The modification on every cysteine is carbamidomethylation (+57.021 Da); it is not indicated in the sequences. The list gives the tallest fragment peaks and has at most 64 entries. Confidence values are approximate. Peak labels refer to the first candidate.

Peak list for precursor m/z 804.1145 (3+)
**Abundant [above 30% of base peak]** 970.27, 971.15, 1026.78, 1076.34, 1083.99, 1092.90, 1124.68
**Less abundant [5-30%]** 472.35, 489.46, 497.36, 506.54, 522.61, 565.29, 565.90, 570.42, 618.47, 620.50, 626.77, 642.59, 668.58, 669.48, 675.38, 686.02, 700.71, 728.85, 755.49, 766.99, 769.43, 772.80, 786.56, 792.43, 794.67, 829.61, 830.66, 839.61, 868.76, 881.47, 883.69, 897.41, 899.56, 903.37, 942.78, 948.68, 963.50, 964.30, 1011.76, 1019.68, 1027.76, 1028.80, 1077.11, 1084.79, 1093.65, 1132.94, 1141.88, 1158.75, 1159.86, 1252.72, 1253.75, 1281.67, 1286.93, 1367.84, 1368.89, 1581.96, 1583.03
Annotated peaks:
472.35 y4
829.61 y7
942.78 y8
522.61 y9++
1158.75 y10
1286.93 y11
700.71 y12++
963.50 y16++
686.02 y17+++
1092.90 y18++
755.49 b6
883.69 b7
1011.76 b8
506.54 b8++
1124.68 b9
1252.72 b10
626.77 b10++
1367.84 b11
1581.96 b13
970.27 b16++
1026.78 b17++
1076.34 b18++
1132.94 b19++
570.42 y5-NH3
497.36 b8-H2O++
675.38 b11-H2O++
839.61 b14-H2O++
1083.99 y18-H2O++ or y18-NH3++
830.66 y7 isotope
1159.86 y10 isotope
1253.75 b10 isotope
1583.03 b13 isotope
Call: IIEENRQQIQDTLNKDIVIK
Confidence: 0.99
Lower-ranked matches: none
PTMs: none
Formula: C104H180N30O35
Mass error: -0.4 ppm
Explained intensity: 58%
Cleavages seen: 15 of 19
Protein: Homoserine dehydrogenase (metL, A0A0H3K8E1)
Residues: 21-40
Species: Staphylococcus aureus

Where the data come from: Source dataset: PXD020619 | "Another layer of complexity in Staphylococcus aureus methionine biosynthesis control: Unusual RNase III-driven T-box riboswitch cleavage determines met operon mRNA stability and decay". Species: Staphylococcus aureus subsp. aureus str. Newman. Sample conditions: strain: Newman; material: cells; medium: chemically defined medium without methionine; treatment: methionine addition after methionine deprivation; dose: 10 mM methionine. Proteins were proteolysed with trypsin. Fragment masses are of low resolution, good to about 0.5 m/z.